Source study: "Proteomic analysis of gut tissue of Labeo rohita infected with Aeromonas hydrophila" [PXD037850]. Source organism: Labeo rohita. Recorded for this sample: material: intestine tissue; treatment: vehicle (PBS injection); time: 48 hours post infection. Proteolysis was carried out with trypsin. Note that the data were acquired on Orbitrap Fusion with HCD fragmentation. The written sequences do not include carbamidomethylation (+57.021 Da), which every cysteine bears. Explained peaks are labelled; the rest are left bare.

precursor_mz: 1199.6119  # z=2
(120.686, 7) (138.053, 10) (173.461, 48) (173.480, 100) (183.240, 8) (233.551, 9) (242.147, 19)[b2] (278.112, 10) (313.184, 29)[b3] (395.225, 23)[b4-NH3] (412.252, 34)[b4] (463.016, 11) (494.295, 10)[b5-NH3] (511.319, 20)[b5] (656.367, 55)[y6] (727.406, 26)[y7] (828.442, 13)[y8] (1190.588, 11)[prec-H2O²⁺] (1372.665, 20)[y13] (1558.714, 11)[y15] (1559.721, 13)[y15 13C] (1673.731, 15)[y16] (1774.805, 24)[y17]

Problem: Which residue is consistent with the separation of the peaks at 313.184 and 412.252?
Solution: The step is 99.068; valine (V) has residue mass 99.068 and matches it.

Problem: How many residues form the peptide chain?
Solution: Number of residues: 23.

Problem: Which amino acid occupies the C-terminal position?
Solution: That is arginine (R).

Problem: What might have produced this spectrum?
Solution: QIAVVITDGESQDDVTAPAAELR
Confidence in the match: 99%